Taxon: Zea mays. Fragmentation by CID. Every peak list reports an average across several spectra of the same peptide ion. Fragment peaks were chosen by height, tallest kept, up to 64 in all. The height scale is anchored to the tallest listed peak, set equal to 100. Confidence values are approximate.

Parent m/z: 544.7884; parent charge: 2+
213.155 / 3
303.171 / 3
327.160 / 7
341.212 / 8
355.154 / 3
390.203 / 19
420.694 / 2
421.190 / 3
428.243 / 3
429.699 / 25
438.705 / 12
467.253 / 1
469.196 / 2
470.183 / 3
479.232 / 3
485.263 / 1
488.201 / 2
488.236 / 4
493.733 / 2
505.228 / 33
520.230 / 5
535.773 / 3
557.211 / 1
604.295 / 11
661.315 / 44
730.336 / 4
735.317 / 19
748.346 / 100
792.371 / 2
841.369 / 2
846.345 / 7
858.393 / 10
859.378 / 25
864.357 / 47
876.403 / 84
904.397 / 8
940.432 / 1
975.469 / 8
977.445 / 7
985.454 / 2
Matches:
1. LVQSGVDSGAR (99%)
Modified residues: none; Share of listed intensity explained: 77%; Backbone bonds with an ion: 8 of 10; Stretches of unproven order: G9-R11
Peak assignments:
213.155,b2
303.171,y3
341.212,b3
390.203,y4
428.243,b4
429.699,y9-H2O++
438.705,y9++
467.253,b5-H2O
479.232,y10-H2O++
485.263,b5
488.201,y5-NH3
488.236,y10++
505.228,y5
535.773,prec-H2O++
604.295,y6
661.315,y7
730.336,y8-H2O
748.346,y8
858.393,y9-H2O
859.378,y9-NH3
876.403,y9
975.469,y10